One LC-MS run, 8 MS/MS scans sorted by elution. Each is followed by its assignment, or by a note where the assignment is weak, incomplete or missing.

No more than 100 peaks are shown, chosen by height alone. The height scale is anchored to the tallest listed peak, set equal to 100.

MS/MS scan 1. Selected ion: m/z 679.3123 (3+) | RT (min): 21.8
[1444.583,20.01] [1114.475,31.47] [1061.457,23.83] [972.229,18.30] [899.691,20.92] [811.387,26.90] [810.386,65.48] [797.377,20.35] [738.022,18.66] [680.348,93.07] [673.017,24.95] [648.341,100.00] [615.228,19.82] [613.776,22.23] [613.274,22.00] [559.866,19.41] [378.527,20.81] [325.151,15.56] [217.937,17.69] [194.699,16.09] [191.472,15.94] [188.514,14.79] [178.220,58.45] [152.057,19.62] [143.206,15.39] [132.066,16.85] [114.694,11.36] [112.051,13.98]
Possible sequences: no reliable match

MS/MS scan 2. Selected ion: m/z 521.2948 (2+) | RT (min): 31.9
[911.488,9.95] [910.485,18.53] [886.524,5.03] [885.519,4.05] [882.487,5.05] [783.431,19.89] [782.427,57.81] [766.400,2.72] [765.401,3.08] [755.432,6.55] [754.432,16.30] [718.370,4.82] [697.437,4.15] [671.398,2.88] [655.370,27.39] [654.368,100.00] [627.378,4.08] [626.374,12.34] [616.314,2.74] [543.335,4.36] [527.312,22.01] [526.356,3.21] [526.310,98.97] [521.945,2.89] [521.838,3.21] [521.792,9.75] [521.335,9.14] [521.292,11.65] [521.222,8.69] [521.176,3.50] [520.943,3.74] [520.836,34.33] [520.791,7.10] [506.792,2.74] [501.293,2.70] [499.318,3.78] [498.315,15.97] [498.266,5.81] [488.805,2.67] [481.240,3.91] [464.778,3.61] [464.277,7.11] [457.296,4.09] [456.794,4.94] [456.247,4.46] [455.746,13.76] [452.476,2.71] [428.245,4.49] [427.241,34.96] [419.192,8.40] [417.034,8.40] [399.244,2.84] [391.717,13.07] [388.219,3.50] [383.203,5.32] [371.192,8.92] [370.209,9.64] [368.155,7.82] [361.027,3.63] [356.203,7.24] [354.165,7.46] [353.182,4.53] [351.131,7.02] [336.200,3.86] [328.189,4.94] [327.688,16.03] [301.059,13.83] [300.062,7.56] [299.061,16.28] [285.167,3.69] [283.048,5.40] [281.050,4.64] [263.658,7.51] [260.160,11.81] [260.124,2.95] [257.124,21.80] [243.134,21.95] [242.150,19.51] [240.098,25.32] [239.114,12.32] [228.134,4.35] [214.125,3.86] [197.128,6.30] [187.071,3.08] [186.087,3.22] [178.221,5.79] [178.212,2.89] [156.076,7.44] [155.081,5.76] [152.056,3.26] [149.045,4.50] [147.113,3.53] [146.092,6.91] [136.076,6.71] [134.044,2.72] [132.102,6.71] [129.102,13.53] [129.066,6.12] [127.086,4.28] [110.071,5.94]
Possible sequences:
* RQAAVQQQI: 95%
Formula: C43H76N16O14 | Cleavages seen: 7 of 8
Interpreted peaks: {"132.102": "y1", "214.125": "b4++", "228.134": "int VQ", "242.150": "y2-H2O", "243.134": "y2-NH3", "257.124": "int QQ", "260.160": "y2", "263.658": "b5++", "285.167": "b2", "327.688": "b6++", "328.189": "b6++ isotope", "356.203": "b3", "370.209": "y3-H2O", "371.192": "y3-NH3", "383.203": "b7-NH3++", "388.219": "y3", "391.717": "b7++", "399.244": "a4", "427.241": "b4", "428.245": "b4 isotope", "455.746": "b8++", "456.247": "b8++ isotope", "498.266": "y4-H2O", "498.315": "a5", "499.318": "a5 isotope", "521.292": "precursor++", "521.792": "precursor++ isotope", "526.310": "b5", "527.312": "b5 isotope", "626.374": "a6", "627.378": "a6 isotope", "654.368": "b6", "655.370": "b6 isotope", "754.432": "a7", "755.432": "a7 isotope", "765.401": "b7-NH3", "766.400": "b7-NH3 isotope", "782.427": "b7", "783.431": "b7 isotope", "882.487": "a8", "910.485": "b8", "911.488": "b8 isotope"}

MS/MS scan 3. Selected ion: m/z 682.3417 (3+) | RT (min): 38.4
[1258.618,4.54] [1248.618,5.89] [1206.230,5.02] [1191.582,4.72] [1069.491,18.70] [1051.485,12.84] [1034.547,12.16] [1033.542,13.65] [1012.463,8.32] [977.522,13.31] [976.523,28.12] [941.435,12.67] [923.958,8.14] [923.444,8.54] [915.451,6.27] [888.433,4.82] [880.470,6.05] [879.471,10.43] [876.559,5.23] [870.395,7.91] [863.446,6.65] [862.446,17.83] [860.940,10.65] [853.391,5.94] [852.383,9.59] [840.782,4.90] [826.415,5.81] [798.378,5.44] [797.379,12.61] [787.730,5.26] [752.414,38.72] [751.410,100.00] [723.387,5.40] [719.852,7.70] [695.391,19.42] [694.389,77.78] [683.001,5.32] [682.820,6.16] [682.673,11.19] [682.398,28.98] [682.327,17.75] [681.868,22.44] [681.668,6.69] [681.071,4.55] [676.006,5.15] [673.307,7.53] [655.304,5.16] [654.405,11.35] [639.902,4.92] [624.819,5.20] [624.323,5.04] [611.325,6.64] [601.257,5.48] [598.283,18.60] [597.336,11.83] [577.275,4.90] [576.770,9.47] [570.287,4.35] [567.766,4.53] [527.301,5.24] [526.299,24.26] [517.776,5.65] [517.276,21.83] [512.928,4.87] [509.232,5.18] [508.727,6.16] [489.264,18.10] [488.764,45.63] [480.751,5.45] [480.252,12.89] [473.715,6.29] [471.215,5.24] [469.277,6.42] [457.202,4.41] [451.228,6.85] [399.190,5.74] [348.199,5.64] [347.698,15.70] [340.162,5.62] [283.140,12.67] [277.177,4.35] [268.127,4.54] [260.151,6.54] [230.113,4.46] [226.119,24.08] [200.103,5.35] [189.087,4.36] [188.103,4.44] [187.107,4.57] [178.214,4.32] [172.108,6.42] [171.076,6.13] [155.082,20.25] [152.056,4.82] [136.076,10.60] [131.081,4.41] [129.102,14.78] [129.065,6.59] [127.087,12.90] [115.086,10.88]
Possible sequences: no confident match

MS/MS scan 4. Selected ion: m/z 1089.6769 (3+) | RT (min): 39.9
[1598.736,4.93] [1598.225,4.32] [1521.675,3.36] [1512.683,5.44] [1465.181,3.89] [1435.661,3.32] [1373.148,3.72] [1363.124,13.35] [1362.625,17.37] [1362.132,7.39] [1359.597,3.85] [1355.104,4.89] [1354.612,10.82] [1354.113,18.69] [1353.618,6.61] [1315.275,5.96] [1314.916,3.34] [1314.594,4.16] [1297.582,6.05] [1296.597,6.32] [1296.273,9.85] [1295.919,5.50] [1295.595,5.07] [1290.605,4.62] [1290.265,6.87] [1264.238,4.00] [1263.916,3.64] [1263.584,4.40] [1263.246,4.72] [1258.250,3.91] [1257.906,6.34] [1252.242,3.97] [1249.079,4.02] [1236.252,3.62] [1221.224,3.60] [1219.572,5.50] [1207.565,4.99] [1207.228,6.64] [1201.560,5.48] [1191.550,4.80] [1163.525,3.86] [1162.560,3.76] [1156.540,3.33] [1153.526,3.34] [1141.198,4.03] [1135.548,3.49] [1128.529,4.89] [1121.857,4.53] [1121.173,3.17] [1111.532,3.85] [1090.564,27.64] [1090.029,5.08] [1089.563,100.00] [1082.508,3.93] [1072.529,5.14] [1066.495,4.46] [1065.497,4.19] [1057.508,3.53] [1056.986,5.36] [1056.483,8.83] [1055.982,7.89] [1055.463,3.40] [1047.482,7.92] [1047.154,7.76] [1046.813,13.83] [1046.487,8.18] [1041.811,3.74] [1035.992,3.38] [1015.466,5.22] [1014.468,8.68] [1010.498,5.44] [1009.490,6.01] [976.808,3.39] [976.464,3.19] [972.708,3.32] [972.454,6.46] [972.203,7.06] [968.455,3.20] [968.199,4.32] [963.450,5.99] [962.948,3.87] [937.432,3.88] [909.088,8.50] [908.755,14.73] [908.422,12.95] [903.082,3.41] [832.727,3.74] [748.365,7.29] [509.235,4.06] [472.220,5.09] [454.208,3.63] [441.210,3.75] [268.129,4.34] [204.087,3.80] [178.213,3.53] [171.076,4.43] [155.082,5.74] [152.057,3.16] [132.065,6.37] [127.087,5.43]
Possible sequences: no peptide assigned

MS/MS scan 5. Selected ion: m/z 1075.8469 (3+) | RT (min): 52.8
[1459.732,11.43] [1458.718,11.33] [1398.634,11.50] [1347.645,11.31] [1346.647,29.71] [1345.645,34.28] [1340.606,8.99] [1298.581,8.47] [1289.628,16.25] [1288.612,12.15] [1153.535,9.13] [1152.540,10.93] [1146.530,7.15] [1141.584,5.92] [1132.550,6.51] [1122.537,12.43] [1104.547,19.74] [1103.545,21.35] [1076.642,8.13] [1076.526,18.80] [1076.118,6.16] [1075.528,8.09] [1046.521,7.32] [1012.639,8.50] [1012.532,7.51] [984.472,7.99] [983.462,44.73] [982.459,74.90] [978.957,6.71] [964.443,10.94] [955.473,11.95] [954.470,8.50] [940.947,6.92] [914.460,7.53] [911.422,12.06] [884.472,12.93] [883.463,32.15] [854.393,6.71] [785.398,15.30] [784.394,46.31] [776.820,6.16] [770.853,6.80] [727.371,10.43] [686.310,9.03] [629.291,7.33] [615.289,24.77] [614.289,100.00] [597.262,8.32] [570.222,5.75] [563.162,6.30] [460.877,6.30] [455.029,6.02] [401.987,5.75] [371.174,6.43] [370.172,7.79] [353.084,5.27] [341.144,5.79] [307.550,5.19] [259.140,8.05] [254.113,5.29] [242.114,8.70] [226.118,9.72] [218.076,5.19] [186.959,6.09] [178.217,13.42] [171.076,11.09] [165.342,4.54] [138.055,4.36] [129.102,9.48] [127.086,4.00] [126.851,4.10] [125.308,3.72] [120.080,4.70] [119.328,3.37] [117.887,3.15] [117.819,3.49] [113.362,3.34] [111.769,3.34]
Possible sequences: not identified

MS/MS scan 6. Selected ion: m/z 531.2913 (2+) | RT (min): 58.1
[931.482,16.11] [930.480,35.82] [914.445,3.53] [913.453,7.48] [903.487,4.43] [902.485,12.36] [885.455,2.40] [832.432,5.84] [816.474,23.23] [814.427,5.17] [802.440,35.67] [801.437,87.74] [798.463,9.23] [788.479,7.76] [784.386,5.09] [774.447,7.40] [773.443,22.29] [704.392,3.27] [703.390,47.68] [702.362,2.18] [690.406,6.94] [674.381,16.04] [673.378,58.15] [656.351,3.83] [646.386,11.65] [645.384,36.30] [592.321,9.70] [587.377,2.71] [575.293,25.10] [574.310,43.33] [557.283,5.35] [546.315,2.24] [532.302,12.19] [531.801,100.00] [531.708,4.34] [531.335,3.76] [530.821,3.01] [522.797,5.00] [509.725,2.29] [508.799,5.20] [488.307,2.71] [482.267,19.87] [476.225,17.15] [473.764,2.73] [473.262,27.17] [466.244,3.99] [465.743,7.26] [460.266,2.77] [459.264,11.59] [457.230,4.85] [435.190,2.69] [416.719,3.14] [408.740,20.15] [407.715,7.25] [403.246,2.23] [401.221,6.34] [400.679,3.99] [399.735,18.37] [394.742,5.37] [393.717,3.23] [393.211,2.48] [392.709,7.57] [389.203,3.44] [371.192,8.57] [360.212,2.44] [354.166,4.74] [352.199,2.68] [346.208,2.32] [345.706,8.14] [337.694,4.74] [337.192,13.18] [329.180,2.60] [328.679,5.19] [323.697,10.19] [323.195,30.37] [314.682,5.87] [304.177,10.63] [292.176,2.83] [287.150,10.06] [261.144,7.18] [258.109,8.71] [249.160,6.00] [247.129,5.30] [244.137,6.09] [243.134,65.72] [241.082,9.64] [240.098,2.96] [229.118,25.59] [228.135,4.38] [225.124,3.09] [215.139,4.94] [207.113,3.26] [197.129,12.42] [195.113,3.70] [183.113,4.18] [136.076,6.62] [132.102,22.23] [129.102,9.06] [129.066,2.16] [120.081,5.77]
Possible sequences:
* FRVGNVQEL: 95%
Formula: C47H76N14O14 | Cleavages seen: 6 of 8
Interpreted peaks: {"120.081": "imm. F", "132.102": "y1", "228.135": "int VQ", "240.098": "int QE-H2O", "243.134": "y2-H2O", "244.137": "y2-H2O isotope", "258.109": "int QE", "261.144": "y2", "287.150": "b2-NH3", "304.177": "b2", "328.679": "b6-NH3++", "329.180": "b6-NH3++ isotope", "337.192": "b6++", "337.694": "b6++ isotope", "371.192": "y3-H2O", "389.203": "y3", "392.709": "b7-NH3++", "393.211": "b7-NH3++ isotope", "401.221": "b7++", "403.246": "b3", "457.230": "b8-NH3++", "465.743": "b8++", "466.244": "b8++ isotope", "546.315": "a5", "557.283": "b5-NH3", "574.310": "b5", "645.384": "a6", "646.386": "a6 isotope", "656.351": "b6-NH3", "673.378": "b6", "674.381": "b6 isotope", "773.443": "a7", "774.447": "a7 isotope", "801.437": "b7", "802.440": "b7 isotope", "902.485": "a8", "903.487": "a8 isotope", "913.453": "b8-NH3", "930.480": "b8", "931.482": "b8 isotope"}
Looks chimeric with: GRFDVKIEV [z=2] - y2 247.129, y3 360.212, b4 476.225, y4 488.307, b5 575.293, y5 587.377, b6 703.390, b7 816.474

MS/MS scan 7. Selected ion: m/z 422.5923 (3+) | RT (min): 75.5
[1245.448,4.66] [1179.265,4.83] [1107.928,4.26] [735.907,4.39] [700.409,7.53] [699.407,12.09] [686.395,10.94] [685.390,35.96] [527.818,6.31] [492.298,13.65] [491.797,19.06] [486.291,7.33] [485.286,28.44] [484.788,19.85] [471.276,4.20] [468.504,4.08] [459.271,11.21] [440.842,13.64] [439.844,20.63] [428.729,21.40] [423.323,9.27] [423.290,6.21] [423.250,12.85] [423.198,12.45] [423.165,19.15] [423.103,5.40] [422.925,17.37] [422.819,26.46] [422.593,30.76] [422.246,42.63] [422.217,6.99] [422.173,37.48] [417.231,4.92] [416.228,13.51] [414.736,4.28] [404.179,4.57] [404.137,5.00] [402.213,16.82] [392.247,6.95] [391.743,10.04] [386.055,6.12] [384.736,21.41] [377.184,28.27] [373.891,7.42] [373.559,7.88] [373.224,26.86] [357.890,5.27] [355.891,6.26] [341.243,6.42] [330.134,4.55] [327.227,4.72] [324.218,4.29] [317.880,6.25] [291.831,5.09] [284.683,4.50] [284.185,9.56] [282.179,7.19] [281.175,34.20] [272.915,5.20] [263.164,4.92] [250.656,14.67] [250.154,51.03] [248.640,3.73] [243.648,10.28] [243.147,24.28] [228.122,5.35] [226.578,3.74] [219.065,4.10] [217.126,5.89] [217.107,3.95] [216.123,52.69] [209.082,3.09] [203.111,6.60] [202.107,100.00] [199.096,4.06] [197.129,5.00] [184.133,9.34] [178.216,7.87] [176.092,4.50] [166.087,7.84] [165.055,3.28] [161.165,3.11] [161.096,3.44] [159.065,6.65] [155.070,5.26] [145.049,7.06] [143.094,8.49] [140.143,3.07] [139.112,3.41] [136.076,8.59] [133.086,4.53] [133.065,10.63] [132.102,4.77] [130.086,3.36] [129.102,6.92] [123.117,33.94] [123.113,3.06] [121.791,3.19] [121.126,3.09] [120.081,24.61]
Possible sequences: unidentified

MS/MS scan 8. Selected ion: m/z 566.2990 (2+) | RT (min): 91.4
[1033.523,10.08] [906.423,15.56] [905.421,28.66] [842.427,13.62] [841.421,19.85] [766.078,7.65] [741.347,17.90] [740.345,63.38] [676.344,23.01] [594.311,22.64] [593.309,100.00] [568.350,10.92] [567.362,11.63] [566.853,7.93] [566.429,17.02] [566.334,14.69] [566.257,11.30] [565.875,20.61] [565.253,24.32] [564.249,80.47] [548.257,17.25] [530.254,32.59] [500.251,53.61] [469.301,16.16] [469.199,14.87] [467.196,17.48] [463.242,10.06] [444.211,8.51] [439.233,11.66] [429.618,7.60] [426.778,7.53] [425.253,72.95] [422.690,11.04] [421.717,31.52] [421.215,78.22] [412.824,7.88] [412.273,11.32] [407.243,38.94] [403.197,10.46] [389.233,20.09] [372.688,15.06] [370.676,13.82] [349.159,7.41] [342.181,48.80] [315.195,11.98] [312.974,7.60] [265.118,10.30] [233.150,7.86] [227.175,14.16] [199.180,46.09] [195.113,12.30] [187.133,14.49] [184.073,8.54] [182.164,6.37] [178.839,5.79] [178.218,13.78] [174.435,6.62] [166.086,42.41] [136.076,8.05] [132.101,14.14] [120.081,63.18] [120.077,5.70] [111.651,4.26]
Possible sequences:
* LLPPFPPGM[+15.9949]F: 85%
Formula: C57H82N10O12S | Cleavages seen: 4 of 9
Interpreted peaks: {"120.081": "imm. F", "166.086": "y1", "199.180": "a2", "227.175": "b2", "342.181": "int PPF", "403.197": "y4-CH4SO", "439.233": "int PPFP", "467.196": "y4", "500.251": "y5-CH4SO", "564.249": "y5", "565.253": "y5 isotope", "566.257": "y5 2nd isotope", "568.350": "b5", "593.309": "int PPFPPG", "594.311": "int PPFPPG isotope", "841.421": "y8-CH4SO", "842.427": "y8-CH4SO isotope", "905.421": "y8", "906.423": "y8 isotope"}

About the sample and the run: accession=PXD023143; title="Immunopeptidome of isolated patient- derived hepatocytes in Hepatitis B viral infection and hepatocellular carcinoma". Material from Homo sapiens was analysed. The sample: extract: HLA-I bound peptides (immunoprecipitation). Digestion: none; peptides measured without protease treatment. Instrument used: Orbitrap Fusion Lumos. Fragmentation used: HCD.